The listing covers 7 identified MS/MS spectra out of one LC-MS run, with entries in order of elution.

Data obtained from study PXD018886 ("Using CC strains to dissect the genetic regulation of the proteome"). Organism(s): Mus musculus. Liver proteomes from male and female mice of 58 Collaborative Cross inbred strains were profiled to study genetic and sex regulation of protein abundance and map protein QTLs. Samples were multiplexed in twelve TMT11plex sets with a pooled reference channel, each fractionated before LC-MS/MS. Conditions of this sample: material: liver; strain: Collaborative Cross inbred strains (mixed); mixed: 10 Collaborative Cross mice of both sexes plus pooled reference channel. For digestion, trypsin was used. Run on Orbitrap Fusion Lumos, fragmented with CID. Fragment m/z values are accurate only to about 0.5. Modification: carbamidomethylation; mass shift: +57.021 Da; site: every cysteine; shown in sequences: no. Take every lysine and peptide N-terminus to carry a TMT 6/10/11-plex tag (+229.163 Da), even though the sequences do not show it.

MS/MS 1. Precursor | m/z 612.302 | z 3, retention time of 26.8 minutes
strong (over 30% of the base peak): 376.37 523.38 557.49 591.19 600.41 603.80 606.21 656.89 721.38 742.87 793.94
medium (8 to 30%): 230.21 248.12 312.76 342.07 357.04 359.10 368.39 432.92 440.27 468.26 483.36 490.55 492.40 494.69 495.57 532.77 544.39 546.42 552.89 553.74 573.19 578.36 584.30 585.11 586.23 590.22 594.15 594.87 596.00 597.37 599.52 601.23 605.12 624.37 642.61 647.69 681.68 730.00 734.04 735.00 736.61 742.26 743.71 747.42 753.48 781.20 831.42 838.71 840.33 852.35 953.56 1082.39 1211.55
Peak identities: y(3)++ 312.76, y(1) 376.37, y(6)++ 492.40, y(2) 523.38, b(7)-H2O++ 532.77, b(8)-H2O++ 597.37, y(3) 624.37, b(9)++ 656.89, b(10)-H2O++ 721.38, y(4) 753.48, b(4) 781.20, b(5) 852.35, b(6) 953.56, b(7) 1082.39, b(8) 1211.55
Candidates:
1) WDYSATEETM[+15.9949]K, almost certain, 99%

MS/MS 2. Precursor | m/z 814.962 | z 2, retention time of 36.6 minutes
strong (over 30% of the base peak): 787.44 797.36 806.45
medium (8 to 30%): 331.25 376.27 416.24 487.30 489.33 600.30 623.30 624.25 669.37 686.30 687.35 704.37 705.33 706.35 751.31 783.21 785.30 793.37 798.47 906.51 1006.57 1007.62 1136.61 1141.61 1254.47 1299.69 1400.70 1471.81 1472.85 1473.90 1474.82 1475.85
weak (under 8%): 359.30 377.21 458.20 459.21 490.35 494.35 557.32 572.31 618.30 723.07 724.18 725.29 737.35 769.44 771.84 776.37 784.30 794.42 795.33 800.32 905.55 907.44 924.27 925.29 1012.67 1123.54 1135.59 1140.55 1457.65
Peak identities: b(1) 331.25, y(1)-NH3 359.30, y(1) 376.27, y(2) 489.33, y(2) iso1 490.35, b(2) 494.35, y(3)-H2O 600.30, y(3) 618.30, b(3) 623.30, y(4)-H2O 687.35, b(4) 724.18, b(5)-H2O 793.37, b(5)-H2O iso1 794.42, y(6) 905.55, b(6)-H2O 906.51, b(6)-H2O iso1 907.44, b(6) 924.27, y(7) 1006.57, y(8) 1135.59, b(8) 1140.55
Candidates:
1) TYETSLSEIK, almost certain, 99%

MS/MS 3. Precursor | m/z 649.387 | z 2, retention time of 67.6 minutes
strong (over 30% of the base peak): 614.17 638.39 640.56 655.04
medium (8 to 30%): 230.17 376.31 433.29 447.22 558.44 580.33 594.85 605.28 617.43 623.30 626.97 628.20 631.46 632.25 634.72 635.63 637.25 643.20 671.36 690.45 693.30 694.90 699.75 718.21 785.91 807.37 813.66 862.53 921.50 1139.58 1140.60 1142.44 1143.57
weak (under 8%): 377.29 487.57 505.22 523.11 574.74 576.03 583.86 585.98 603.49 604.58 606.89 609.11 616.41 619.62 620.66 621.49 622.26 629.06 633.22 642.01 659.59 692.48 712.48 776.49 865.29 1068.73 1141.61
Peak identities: y(1) 376.31, y(2) 433.29, y(3) 580.33, b(3) 605.28, precursor-H2O++ 640.56, y(4) 693.30, y(5) 807.37, y(6) 921.50
Candidates:
1) FNNLFGK, almost certain, 99%

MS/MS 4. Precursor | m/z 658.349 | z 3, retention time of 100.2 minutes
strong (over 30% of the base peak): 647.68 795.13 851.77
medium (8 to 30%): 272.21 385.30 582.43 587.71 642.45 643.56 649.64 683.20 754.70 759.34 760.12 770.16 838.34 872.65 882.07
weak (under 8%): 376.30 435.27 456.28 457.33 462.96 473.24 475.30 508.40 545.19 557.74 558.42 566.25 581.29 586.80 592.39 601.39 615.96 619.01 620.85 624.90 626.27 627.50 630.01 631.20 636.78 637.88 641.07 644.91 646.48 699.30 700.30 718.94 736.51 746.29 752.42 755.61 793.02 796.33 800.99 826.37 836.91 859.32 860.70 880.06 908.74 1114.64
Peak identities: y(2) 272.21, y(3) 385.30, b(9)++ 637.88, y(5) 642.45, y(6) 699.30, y(13)++ or b(11)++ 759.34, b(12)++ 795.13, b(13)++ 851.77, y(7) 859.32, b(8) 1114.64
Candidates:
1) LLAQECAVCGWALPR, highly likely, 90%

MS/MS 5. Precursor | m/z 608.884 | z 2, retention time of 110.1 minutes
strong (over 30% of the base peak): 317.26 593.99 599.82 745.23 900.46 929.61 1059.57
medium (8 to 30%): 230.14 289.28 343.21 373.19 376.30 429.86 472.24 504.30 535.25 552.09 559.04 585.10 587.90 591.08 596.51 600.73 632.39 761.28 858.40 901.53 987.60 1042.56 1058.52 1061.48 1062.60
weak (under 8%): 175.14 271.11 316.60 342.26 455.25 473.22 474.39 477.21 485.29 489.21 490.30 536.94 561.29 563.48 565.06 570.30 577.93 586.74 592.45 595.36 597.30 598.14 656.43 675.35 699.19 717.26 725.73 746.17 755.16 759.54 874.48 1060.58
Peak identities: y(1) 175.14, y(2)-NH3 271.11, a(1) 289.28, b(1) 317.26, y(3)-NH3 342.26, y(4)-NH3 455.25, y(4) 472.24, b(3) 561.29, y(5) 585.10, precursor-H2O++ 599.82, b(4) 632.39, y(6) 656.43, b(5) 745.23, b(5) iso1 746.17, b(6) 858.40, y(8) 900.46, y(8) iso1 901.53, b(7) 929.61, b(8) 1042.56
Candidates:
1) SPFALLALR, almost certain, 99%

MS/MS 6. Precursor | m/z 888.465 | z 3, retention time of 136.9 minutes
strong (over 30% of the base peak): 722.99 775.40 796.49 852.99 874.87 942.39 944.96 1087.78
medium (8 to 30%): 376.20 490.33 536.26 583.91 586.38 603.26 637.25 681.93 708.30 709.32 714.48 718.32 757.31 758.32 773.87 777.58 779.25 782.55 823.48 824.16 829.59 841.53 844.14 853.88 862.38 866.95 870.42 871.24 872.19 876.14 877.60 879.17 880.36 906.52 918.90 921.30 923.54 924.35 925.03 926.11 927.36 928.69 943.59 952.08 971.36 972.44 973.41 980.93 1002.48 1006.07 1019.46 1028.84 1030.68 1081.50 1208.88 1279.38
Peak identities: y(1) 376.20, y(2) 490.33, y(3) or b(3)-H2O 603.26, y(4) 718.32, b(10)++ 722.99, y(5) 775.40, b(11)++ 796.49, b(12)++ 852.99, b(14)++ 944.96, b(7)-NH3 1002.48, b(7) 1019.46, b(17)++ 1087.78
Candidates:
1) LDYNNAVM[+15.9949]YDFLALGDINK, highly likely, 90%

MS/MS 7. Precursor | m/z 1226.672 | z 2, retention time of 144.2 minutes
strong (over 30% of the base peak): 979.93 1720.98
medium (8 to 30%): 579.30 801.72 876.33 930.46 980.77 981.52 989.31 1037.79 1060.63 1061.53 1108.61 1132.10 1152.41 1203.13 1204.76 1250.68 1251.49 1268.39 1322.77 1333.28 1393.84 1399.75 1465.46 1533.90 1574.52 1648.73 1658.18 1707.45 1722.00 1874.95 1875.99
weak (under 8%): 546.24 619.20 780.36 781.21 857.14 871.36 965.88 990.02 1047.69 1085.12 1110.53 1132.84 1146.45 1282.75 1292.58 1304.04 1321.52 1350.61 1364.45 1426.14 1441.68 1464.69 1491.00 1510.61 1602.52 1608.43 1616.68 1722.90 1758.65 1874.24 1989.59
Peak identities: y(3) 546.24, b(3) 579.30, y(5) 780.36, b(6) 876.33, b(7) 989.31, y(19)-H2O++ 1037.79, b(8) 1060.63, y(10) 1250.68, y(10) iso1 1251.49, y(11) 1321.52
Candidates:
1) MSMPEALAAATINAAYALGK, highly likely, 90%